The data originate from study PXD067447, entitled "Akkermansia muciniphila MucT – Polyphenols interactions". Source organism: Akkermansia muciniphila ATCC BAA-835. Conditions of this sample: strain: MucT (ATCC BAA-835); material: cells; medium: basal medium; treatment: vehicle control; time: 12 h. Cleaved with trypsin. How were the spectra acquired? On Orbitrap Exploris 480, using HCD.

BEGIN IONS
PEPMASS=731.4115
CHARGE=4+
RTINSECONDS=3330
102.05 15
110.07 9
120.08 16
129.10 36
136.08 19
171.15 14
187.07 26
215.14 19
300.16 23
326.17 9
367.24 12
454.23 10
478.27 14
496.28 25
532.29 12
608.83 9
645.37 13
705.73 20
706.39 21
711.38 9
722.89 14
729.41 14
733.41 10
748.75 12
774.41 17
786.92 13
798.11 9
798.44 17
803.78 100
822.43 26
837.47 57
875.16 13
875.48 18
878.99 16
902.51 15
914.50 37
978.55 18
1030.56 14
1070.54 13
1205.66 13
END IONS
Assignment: EGLLTPDLQKALADLQSVQKELAQASR, highly likely, 90%
Modifications: none
Formula: C126H216N36O43
Precursor error: +11.9 ppm
Share of listed intensity explained: 65%
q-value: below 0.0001
Order not fixed by the main ion series: E1-G2, P6-Q9, L15-Q16, S17-V18, A23-R27
Peak identities:
| m/z | ion |
|---|---|
| 102.05 | a_1 |
| 187.07 | b_2 |
| 215.14 | internal LT |
| 300.16 | b_3 |
| 326.17 | internal PDL |
| 454.23 | internal PDLQ |
| 496.28 | b_5-H2O |
| 532.29 | y_5 |
| 608.83 | y_11++ |
| 645.37 | y_6 |
| 729.41 | y_13++ |
| 774.41 | y_7 |
| 786.92 | y_14++ |
| 803.78 | y_22+++ |
| 822.43 | y_15++ |
| 837.47 | y_23+++ |
| 875.16 | y_24+++ |
| 878.99 | y_16++ |
| 902.51 | y_8 |
| 914.50 | y_17++ |
| 978.55 | y_18++ |
| 1030.56 | y_9 |